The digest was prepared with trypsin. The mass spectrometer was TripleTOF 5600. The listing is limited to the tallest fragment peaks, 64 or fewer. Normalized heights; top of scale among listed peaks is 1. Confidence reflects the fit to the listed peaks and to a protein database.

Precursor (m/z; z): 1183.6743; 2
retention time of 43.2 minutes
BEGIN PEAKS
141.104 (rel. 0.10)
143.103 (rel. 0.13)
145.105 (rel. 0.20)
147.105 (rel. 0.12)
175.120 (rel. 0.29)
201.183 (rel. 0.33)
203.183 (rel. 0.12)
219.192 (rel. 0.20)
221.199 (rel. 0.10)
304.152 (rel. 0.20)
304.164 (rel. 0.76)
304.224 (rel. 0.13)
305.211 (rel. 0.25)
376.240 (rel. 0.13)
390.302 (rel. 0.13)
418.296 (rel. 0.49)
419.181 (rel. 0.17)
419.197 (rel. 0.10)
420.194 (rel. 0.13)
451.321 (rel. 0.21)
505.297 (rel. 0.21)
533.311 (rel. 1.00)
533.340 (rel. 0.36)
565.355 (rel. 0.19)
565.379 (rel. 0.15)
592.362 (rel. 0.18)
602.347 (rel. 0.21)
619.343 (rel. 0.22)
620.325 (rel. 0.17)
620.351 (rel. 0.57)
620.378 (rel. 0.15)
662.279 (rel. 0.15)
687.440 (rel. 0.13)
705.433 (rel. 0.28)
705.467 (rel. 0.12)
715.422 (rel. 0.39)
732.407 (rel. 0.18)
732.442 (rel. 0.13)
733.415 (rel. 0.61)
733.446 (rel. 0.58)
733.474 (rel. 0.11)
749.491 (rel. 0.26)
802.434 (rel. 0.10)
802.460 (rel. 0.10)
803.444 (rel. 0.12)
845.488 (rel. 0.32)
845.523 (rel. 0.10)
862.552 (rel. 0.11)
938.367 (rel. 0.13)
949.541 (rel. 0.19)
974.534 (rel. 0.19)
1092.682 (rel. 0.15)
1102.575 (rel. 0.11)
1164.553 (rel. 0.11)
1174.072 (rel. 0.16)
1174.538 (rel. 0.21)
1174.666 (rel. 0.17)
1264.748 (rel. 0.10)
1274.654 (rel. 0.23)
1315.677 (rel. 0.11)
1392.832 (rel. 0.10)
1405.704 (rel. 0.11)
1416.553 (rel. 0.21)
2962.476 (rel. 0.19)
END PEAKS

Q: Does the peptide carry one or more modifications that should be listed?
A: Yes, the peptide has an iTRAQ 8-plex tag on the N-terminus and an iTRAQ 8-plex tag on K16.

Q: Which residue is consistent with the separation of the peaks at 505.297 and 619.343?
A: Spacing 114.046 -> asparagine (N), residue mass 114.043.

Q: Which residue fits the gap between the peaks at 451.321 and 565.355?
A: The gap comes to 114.034. The residue that fits is asparagine (N), residue mass 114.043.

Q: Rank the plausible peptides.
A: {"[iTRAQ8plex]-AENLLEQGDMVLAINK[iTRAQ8plex]": 0.99}

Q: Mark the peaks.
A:
451.32	y1
505.30	b2
565.36	y2
619.34	b3
732.41	b4
732.44	y4-NH3
749.49	y4
845.49	b5
845.52	y5-NH3
862.55	y5
974.53	b6
1092.68	y7
1174.67	precursor-H2O 2+
1264.75	y9
1274.65	b9
1405.70	b10

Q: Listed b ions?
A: b2, b3, b4, b5, b6, b9 and b10.

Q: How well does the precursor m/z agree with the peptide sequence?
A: Calculated m/z 1183.6641 implies an error of +8.6 ppm.